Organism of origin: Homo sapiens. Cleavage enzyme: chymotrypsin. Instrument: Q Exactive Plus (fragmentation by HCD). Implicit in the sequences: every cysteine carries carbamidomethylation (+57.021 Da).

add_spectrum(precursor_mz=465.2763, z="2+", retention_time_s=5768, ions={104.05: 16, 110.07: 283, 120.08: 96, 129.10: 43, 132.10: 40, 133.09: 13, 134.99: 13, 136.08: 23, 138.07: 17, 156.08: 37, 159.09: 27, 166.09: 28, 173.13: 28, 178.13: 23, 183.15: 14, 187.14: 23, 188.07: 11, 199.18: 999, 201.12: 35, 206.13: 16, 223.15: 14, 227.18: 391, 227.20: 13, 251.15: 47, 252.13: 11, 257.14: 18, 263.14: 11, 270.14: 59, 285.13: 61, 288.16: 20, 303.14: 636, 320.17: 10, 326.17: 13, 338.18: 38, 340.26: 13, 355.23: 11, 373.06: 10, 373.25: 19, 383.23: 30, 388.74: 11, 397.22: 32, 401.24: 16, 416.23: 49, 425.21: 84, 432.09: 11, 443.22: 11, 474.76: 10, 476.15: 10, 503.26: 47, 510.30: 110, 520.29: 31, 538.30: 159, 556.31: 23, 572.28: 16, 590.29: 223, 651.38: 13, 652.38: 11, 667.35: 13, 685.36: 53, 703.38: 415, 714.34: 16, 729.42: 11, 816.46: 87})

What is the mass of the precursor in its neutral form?
928.538 Da. Working: subtract the proton mass 1.00728 from the m/z, then multiply by 2.

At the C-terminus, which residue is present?
Phenylalanine, symbol F.

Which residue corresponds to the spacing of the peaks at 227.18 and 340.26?
The gap is 113.08, which matches leucine or isoleucine (L/I), residue mass 113.08.

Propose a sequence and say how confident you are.
LLLSSIHF
Certainty: secure

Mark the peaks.
110.07: Imm-H
120.08: Imm-F
166.09: y1
173.13: internal LS-CO
199.18: a2
201.12: internal LS
223.15: internal IH-CO
227.18: b2
251.15: internal IH
252.13: y4++
270.14: internal LSS-H2O
285.13: y2-H2O
288.16: internal LSS
303.14: y2
320.17: internal SIH-H2O
338.18: internal SIH
340.26: b3
401.24: internal LLSS
416.23: y3
425.21: internal SSIH
503.26: y4
572.28: y5-H2O
590.29: y5
685.36: y6-H2O
703.38: y6
816.46: y7

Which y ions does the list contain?
y1, y2, y3, y4, y5, y6 and y7.